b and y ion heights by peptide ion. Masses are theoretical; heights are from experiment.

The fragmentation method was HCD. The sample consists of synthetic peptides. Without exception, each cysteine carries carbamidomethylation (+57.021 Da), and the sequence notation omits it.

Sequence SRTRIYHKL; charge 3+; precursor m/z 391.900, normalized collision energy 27
132.102 18 y1
251.148 6 b4++
260.197 15 y2
389.222 13 b6++
457.751 100 b7++
501.289 5 b4
521.799 60 b8++
777.437 8 b6

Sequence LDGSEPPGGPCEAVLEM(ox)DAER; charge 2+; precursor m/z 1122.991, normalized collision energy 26
375.199 1 y3
502.214 1 b5
766.304 3 y6
810.363 2 b9
823.861 2 y15++
872.387 100 y16++
879.388 4 y7
978.456 2 y8
1008.935 2 y19++
1049.493 2 y9
1366.594 2 b14
1435.619 4 y12
1492.641 2 y13
1646.715 4 y15
1743.768 4 y16

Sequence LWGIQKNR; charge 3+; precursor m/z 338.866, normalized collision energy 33
175.119 36 y1
273.161 4 y4++
289.162 28 y2
300.171 5 b2
329.703 9 y5++
357.192 6 b3
358.214 27 y6++
417.257 54 y3
420.740 1 b7++
451.254 10 y7++
545.315 100 y4
658.399 18 y5
715.421 71 y6

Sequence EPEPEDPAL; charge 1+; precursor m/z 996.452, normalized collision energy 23
227.103 6 b2
300.192 42 y3
356.145 4 b3
415.219 18 y4
582.241 6 b5
641.314 100 y6
697.268 52 b6
770.357 10 y7
794.320 2 b7
865.357 12 b8
867.409 3 y8

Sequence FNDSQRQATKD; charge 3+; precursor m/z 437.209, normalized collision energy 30
134.045 6 y1
262.119 9 b2
262.140 26 y2
359.696 7 y6++
363.187 10 y3
374.672 2 b6++
377.146 3 b3
423.725 9 y7++
434.225 5 y4
467.241 47 y8++
524.755 79 y9++
562.283 2 y5
581.776 100 y10++
718.384 4 y6
846.443 2 y7
933.475 3 y8
1048.481 2 b9

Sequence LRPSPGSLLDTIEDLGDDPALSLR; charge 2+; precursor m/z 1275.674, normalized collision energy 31
175.119 5 y1
270.192 4 b2
375.235 2 y3
656.409 100 y6
771.436 16 y7
943.484 1 y9
1036.579 18 b10
1056.568 14 y10
1141.082 2 y22++
1171.595 2 y11
1379.753 2 b13
1494.780 11 b14
1514.770 8 y14
1779.912 8 b17
1894.939 25 b18

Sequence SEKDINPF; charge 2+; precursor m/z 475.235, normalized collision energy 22
166.086 14 y1
217.082 11 b2
263.139 100 y2
344.169 5 b6++
377.182 7 y3
392.695 15 b7++
460.204 3 b4
573.288 11 b5
687.331 88 b6
733.388 15 y6
784.384 1 b7

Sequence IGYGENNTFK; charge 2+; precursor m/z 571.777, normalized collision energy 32
147.113 22 y1
171.113 28 b2
294.181 17 y2
334.176 3 b3
395.229 10 y3
486.725 16 y8++
509.272 8 y4
515.235 2 y9++
520.240 2 b5
623.315 19 y5
752.357 14 y6
809.379 92 y7
972.442 33 y8
1029.464 100 y9

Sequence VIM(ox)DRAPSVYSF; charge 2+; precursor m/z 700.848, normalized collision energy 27
166.086 21 y1
213.160 8 b2
253.118 65 y2
360.195 3 b3
416.182 17 y3
443.726 10 b8++
493.260 12 b9++
574.792 10 b10++
618.308 13 b11++
631.323 5 b5
699.335 8 y6
702.360 17 b6
770.372 2 y7
799.413 1 b7
886.445 20 b8
926.473 1 y8
985.514 100 b9
1041.500 6 y9
1148.577 57 b10
1188.535 17 y10
1235.609 8 b11

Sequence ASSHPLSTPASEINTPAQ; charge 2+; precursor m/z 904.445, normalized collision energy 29
147.076 27 y1
218.114 15 y2
315.166 100 y3
383.167 10 b4
416.214 14 y4
480.220 1 b5
530.257 2 y5
583.278 3 b12++
593.304 6 b6
680.336 3 b7
696.841 1 b14++
747.365 5 b15++
781.384 12 b8
949.474 4 b10
1027.505 1 y10
1036.506 2 b11
1165.548 11 b12
1278.632 9 b13
1392.675 8 b14
1493.723 14 b15

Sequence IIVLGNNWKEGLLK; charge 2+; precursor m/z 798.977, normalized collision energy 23
147.113 10 y1
227.175 40 b2
260.197 10 y2
326.244 50 b3
579.817 10 y10++
636.359 50 y11++
685.893 100 y12++
742.435 20 y13++
1101.605 10 y9
1158.627 60 y10
1271.711 30 y11
1337.758 10 b12
1370.779 30 y12

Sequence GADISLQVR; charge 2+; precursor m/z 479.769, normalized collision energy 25
129.066 11 b2
175.119 3 y1
244.093 34 b3
274.187 5 y2
357.177 7 b4
358.227 2 y6++
402.246 13 y3
415.740 1 y7++
444.209 4 b5
515.330 21 y4
602.362 100 y5
715.446 14 y6
830.473 15 y7